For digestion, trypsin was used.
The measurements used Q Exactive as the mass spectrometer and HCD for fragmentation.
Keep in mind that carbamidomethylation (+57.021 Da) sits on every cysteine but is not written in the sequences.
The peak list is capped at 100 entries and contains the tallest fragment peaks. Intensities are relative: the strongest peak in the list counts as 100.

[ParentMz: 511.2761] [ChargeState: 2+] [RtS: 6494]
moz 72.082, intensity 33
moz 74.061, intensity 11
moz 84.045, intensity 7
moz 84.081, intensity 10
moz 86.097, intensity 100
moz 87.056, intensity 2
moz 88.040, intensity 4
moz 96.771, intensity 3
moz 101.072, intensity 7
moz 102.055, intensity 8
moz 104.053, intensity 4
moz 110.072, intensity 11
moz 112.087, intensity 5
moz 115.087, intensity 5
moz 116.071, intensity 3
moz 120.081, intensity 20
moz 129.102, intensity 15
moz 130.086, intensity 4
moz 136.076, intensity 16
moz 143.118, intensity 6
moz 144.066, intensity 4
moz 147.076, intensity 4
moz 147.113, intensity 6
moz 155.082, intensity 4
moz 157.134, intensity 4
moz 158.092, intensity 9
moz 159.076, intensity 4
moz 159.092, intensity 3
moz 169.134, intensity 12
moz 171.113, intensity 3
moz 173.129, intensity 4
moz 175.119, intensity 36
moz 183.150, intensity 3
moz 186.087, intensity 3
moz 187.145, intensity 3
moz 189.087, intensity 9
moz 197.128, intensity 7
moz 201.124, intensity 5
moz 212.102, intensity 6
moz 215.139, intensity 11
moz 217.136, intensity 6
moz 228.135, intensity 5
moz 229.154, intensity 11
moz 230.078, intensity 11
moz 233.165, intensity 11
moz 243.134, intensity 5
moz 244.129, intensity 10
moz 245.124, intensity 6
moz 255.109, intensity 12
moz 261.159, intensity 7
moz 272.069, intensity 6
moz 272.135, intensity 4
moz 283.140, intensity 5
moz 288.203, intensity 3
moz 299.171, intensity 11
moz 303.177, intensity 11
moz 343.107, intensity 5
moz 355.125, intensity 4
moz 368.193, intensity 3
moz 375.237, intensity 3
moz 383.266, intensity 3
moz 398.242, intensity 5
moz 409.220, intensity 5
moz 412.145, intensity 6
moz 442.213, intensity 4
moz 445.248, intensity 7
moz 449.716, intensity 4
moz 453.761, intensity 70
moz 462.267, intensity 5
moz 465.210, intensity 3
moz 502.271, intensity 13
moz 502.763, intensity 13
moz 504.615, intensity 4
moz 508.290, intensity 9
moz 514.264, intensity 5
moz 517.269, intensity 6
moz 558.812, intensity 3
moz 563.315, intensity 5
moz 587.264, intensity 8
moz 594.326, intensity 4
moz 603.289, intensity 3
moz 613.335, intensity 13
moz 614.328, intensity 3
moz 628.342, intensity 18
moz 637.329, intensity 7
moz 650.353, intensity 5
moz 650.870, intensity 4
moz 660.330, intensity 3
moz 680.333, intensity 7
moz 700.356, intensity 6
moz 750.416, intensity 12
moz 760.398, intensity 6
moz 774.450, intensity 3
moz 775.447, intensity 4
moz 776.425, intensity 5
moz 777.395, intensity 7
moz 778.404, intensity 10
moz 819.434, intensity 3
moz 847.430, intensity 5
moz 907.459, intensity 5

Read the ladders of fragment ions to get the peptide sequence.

Precursor at m/z 511.2761 and 2+, hence neutral mass 1020.538 Da.

y fragments, read from the C-terminus, starting with one water and one proton (19.018):
y1 175.119: +156.101 = R
y3 409.220: +234.101 = perhaps A + Y, or F + S, or H + P (order unknown)
y4 508.290: +99.070 = V
y5 637.329: +129.039 = E
y6 750.416: +113.087 = L/I
End of the y ladder to MH+: 271.13 = perhaps D + R (order unknown)

Reading from the N-terminal end, the b series starts at a proton (1.007):
b2 272.135: +271.128 = perhaps D + R (order unknown)
b4 514.264: +242.129 = perhaps E + L/I, or K + N (order unknown)
b5 613.335: +99.071 = V
b6 760.398: +147.063 = F
b7 847.430: +87.032 = S
What is left from the last b ion to MH+ less water: 156.10 = R

Partial sequence: [271.128]LEVFSR. L is written for L/I.

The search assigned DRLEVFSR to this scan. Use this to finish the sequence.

DR accounts for the 271.128 gap (calc. 271.128).
Total: 1020.535 Da calculated, 1020.538 Da from the precursor.

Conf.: 99%
Ions assigned: 72.082 (Imm-V), 84.045 (Imm-E-H2O), 86.097 (Imm-L/I), 88.040 (a1), 102.055 (Imm-E), 112.087 (Imm-R-NH3), 120.081 (Imm-F), 158.092 (y1-NH3), 175.119 (y1), 215.139 (internal LE-CO), 243.134 (internal LE), 245.124 (y2-NH3), 255.109 (b2-NH3), 272.135 (b2), 368.193 (b3-NH3), 409.220 (y3), 445.248 (y7-NH3^2), 453.761 (y7^2), 502.271 (precursor-H2O^2), 502.763 (precursor-NH3^2), 508.290 (y4), 514.264 (b4), 613.335 (b5), 637.329 (y5), 750.416 (y6), 760.398 (b6), 819.434 (a7), 847.430 (b7)